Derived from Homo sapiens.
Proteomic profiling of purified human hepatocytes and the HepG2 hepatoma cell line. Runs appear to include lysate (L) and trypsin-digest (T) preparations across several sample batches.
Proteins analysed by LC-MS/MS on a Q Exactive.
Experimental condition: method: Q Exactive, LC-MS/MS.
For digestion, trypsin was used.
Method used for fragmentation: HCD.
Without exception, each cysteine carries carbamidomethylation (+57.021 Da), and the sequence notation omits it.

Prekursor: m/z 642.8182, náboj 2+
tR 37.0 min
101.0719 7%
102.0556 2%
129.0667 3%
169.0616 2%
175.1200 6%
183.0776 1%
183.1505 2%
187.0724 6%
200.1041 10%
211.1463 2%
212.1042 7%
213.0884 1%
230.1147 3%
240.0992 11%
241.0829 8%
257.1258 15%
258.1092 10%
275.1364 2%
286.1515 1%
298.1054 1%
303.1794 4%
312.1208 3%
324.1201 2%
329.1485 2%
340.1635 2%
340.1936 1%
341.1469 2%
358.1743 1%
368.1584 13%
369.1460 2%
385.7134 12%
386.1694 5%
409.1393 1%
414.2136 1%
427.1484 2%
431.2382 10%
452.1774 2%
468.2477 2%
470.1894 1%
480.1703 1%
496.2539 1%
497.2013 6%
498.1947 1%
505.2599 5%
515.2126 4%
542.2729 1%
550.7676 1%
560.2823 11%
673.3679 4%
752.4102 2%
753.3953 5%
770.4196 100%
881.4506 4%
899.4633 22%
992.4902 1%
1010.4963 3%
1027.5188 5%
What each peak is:
imm(Q) 101.07
a1 102.06
internal GA 129.07
b2-H2O 169.06
y1 175.12
internal PL-CO 183.15
b2 187.07
internal AQ 200.10
internal PL 211.15
a3 230.11
b3-H2O 240.10
internal QQ 257.13
b3 258.11
y2-NH3 286.15
y2 303.18
internal AQE 329.15
a4 358.17
b4-H2O 368.16
b4-NH3 369.15
y6++ 385.71
b4 386.17
y3-NH3 414.21
y3 431.24
internal QEPL 468.25
b5-H2O 497.20
y8-H2O++ 505.26
b5 515.21
y4-H2O 542.27
y4 560.28
y5 673.37
y6-H2O 752.41
y6-NH3 753.40
y6 770.42
y7-H2O 881.45
y7 899.46
y8-NH3 1010.50
y8 1027.52
Interpretation: EGAQEPLEQQR
Match probability: 0.99
Other possibilities: none
Modifications: none
Chemical formula: C52H85N17O21
Mass error: +8.8 ppm
Share of listed intensity explained: 88%
Cleavages seen: 9 of 10
Organism: Homo sapiens
Precursor neutral mass: 1283.622 Da
Order not fixed by the main ion series: E1-G2